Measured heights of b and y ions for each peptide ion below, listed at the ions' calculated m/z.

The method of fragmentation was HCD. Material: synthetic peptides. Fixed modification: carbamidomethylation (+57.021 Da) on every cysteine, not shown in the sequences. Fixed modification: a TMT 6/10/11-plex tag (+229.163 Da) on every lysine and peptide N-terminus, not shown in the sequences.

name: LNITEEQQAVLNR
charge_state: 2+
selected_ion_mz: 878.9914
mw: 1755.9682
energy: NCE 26
peaks:
  - [175.119, 64, "y1"]
  - [289.162, 14, "y2"]
  - [343.254, 100, "b1"]
  - [402.246, 20, "y3"]
  - [457.297, 74, "b2"]
  - [501.314, 14, "y4"]
  - [570.381, 48, "b3"]
  - [572.352, 16, "y5"]
  - [671.429, 33, "b4"]
  - [700.410, 14, "y6"]
  - [800.472, 42, "b5"]
  - [828.469, 31, "y7"]

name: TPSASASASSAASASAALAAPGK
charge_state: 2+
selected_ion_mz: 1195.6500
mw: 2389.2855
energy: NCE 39
peaks:
  - [331.218, 26, "b1"]
  - [376.276, 13, "y1"]
  - [433.297, 5, "y2"]
  - [515.303, 5, "b3"]
  - [530.350, 100, "y3"]
  - [586.340, 5, "b4"]
  - [601.387, 27, "y4"]
  - [672.424, 10, "y5"]
  - [673.372, 9, "b5"]
  - [744.409, 10, "b6"]
  - [785.508, 9, "y6"]
  - [831.441, 10, "b7"]
  - [856.545, 4, "y7"]
  - [902.478, 8, "b8"]
  - [989.510, 5, "b9"]
  - [1014.615, 3, "y9"]
  - [1076.542, 5, "b10"]
  - [1147.579, 6, "b11"]
  - [1172.684, 3, "y11"]
  - [1218.616, 6, "b12"]
  - [1243.721, 4, "y12"]

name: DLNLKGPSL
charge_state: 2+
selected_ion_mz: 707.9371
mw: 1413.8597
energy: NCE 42
peaks:
  - [219.134, 3, "y2"]
  - [316.187, 9, "y3"]
  - [345.197, 100, "b1"]
  - [373.208, 4, "y4"]
  - [458.281, 32, "b2"]
  - [521.837, 28, "b5^2"]
  - [550.347, 16, "b6^2"]
  - [572.324, 89, "b3"]
  - [598.874, 2, "b7^2"]
  - [642.390, 7, "b8^2"]
  - [685.408, 35, "b4"]
  - [730.466, 23, "y5"]
  - [843.550, 9, "y6"]
  - [957.593, 7, "y7"]
  - [1042.666, 2, "b5"]
  - [1070.677, 6, "y8"]

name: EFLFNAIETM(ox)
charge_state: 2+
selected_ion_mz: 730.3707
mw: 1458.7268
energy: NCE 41
peaks:
  - [166.053, 59, "y1"]
  - [267.101, 39, "y2"]
  - [359.213, 26, "b1"]
  - [506.281, 50, "b2"]
  - [619.365, 87, "b3"]
  - [766.434, 65, "b4"]
  - [880.477, 100, "b5"]
  - [951.514, 49, "b6"]
  - [1064.598, 4, "b7"]
  - [1193.640, 1, "b8"]

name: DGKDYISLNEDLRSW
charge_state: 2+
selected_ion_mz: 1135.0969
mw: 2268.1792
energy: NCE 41
peaks:
  - [205.097, 6, "y1"]
  - [292.129, 14, "y2"]
  - [345.197, 19, "b1"]
  - [402.219, 5, "b2"]
  - [448.230, 8, "y3"]
  - [561.314, 100, "y4"]
  - [619.345, 10, "b7^2"]
  - [675.887, 3, "b8^2"]
  - [676.341, 8, "y5"]
  - [732.909, 5, "b9^2"]
  - [759.477, 5, "b3"]
  - [797.430, 2, "b10^2"]
  - [805.384, 2, "y6"]
  - [854.943, 10, "b11^2"]
  - [874.503, 30, "b4"]
  - [911.485, 1, "b12^2"]
  - [919.427, 3, "y7"]
  - [963.002, 4, "y14^2"]
  - [1032.511, 2, "y8"]
  - [1037.567, 7, "b5"]
  - [1119.543, 4, "y9"]
  - [1150.651, 3, "b6"]
  - [1232.627, 1, "y10"]
  - [1237.683, 1, "b7"]
  - [1395.690, 8, "y11"]